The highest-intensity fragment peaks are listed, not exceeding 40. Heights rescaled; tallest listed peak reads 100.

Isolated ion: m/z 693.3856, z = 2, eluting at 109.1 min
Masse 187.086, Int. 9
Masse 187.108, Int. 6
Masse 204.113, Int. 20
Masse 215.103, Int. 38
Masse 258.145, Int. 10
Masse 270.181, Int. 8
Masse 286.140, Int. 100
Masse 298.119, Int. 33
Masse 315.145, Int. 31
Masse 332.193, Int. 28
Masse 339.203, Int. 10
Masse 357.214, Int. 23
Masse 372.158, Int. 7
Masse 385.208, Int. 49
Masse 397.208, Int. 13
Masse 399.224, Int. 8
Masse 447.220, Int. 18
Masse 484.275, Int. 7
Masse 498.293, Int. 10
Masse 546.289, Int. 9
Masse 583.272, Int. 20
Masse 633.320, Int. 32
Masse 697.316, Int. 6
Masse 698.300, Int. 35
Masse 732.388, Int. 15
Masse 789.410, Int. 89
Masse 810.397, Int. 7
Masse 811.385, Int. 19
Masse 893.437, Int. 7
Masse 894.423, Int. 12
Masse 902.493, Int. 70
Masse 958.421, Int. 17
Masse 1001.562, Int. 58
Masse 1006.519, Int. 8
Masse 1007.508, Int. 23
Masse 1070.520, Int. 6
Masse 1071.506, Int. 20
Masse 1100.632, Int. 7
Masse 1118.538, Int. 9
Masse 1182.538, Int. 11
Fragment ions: 187.108 [a2]; 215.103 [b2]; 258.145 [a3]; 270.181 [int(AVV)]; 286.140 [b3]; 332.193 [y3]; 357.214 [a4]; 385.208 [b4]; 447.220 [y4]; 484.275 [b5]; 546.289 [y5]; 633.320 [y6]; 732.388 [y7]; 789.410 [y8]; 902.493 [y9]; 1001.562 [y10]; 1100.632 [y11]
Leading candidate: VDAVVLGVSVDGQK
Assignment confidence: secure
Other possibilities: none found
Modified residues: none | Molecular formula: C60H104N16O21 | Monoisotopic mass: 1384.7562 Da | Precursor error: +0.3 ppm | Intensity explained: 62% | Cleavages seen: 10 of 13 | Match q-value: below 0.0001 | Protein match: thioredoxin-dependent peroxiredoxin (bcp-1, Q8KEM5) | Taxon: Chlorobaculum tepidum | Observed mass: 1384.757 Da
Probably mixed in: WQIM[Oxidation]INGESYK (2+), giving 315.145 [b2]; 397.208 [y3]; 583.272 [y5]; 697.316 [y6]; 810.397 [y7]; 1070.520 [y9]

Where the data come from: The sample material stems from Chlorobaculum tepidum TLS. Experimental condition: material: whole cell lysate; time: 40 hours post incubation. For digestion, trypsin was used. Fragmentation: HCD.